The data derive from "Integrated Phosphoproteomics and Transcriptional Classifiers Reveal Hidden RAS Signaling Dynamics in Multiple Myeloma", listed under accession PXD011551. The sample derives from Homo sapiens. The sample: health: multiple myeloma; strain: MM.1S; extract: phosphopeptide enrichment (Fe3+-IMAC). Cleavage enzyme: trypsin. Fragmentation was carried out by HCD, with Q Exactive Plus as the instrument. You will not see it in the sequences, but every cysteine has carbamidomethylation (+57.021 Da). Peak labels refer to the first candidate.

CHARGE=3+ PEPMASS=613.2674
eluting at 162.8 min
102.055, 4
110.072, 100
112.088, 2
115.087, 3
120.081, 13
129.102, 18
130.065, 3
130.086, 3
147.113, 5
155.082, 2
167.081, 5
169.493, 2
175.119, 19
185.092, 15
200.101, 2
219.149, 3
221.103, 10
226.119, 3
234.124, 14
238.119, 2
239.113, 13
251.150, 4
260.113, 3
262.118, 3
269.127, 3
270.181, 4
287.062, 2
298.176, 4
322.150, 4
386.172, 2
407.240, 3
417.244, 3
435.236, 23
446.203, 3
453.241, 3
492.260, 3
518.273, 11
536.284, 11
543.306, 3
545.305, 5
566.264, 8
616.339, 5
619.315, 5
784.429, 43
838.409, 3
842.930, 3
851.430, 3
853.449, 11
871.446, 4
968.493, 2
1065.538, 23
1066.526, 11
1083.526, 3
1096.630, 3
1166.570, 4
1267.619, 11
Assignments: Imm-E (102.06), Imm-H (110.07), Imm-R-NH3 (112.09), a2 (115.09), y1 (175.12), AQ internal (200.10), LH internal (251.15), y3 (417.24), y4 (545.31), y5 (616.34), y7 (784.43), y8-H3PO4 (853.45), y10-H3PO4 (1065.54), y11-H3PO4 (1166.57)
Ranked matches: {"AALHT(ph)TPDS(ph)PAAQLER": "50%", "AALHTT(ph)PDS(ph)PAAQLER": "45%", "AALHT(ph)T(ph)PDSPAAQLER": "5%"}
Too few site-determining ions to place the modification firmly.
Protein match: Zinc finger protein 316 (ZNF316, A6NFI3)
Organism: Homo sapiens
Observed mass: 1836.780 Da